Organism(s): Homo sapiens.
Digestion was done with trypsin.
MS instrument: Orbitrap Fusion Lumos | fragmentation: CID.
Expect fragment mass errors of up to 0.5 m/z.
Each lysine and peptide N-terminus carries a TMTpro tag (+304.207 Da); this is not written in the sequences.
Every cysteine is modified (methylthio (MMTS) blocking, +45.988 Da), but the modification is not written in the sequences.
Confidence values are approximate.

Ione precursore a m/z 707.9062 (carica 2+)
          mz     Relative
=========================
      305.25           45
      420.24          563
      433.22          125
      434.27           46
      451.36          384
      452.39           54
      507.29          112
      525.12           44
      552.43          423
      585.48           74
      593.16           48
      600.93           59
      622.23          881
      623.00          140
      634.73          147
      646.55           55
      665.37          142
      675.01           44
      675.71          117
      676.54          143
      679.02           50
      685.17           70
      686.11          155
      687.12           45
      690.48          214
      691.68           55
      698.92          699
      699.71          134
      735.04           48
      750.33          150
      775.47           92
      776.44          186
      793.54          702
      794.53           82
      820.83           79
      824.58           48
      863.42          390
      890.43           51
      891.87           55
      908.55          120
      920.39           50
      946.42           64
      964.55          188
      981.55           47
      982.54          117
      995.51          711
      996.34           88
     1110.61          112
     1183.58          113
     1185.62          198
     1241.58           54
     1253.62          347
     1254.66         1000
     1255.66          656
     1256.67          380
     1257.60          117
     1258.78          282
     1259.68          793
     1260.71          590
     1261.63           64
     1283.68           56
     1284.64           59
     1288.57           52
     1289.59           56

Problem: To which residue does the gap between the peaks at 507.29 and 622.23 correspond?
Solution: The spacing of 114.94 matches aspartate (D), whose residue mass is 115.03.

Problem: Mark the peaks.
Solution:
| m/z | ion |
|---|---|
| 451.36 | y1 +K |
| 552.43 | y2 +T |
| 665.37 | y3 +L |
| 793.54 | y4 +Q |
| 908.55 | y5 +D |
| 995.51 | y6 +S |
| 420.24 | b1 +D |
| 507.29 | b2 +S |
| 622.23 | b3 +D |
| 750.33 | b4 +Q |
| 863.42 | b5 +L |
| 964.55 | b6 +T |
| 433.22 | y1-H2O |
| 775.47 | y4-H2O |
| 776.44 | y4-NH3 |
| 890.43 | y5-H2O |
| 946.42 | b6-H2O |
| 698.92 | precursor-H2O++ |
| 452.39 | y1 isotope |
| 794.53 | y4 isotope |
| 996.34 | y6 isotope |

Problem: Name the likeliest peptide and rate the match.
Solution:
  DSDQLTK	firm, 99%